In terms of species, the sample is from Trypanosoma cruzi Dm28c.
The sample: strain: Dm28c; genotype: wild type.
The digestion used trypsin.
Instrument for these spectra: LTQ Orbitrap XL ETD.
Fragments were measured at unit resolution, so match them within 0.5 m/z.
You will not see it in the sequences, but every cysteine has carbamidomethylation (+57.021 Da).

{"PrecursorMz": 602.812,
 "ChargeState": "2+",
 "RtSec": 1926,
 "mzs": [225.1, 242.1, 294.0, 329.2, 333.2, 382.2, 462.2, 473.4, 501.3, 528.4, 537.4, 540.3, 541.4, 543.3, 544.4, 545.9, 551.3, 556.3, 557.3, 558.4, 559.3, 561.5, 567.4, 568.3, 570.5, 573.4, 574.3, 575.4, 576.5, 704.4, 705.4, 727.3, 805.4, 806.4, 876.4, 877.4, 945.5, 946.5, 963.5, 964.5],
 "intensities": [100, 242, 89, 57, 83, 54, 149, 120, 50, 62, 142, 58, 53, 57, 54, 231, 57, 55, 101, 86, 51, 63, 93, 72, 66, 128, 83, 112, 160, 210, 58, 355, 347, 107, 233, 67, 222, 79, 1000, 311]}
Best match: LQSATIEESAR (near certain, 99%)
Modifications: none; Matched intensity: 60%; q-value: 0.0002; Source protein: Eukaryotic translation initiation factor 5 (TCDM_04053, V5DIM8); Species: Trypanosoma cruzi; Observed mass: 1203.609 Da
Assigned peaks: 225.1 = b2-NH3, 242.1 = b2, 329.2 = b3, 333.2 = y3, 382.2 = b4-H2O, 462.2 = y4, 501.3 = b5, 537.4 = y10-H2O 2+, 704.4 = y6, 705.4 = y6 isotope, 805.4 = y7, 806.4 = y7 isotope, 876.4 = y8, 877.4 = y8 isotope, 945.5 = y9-H2O, 963.5 = y9, 964.5 = y9 isotope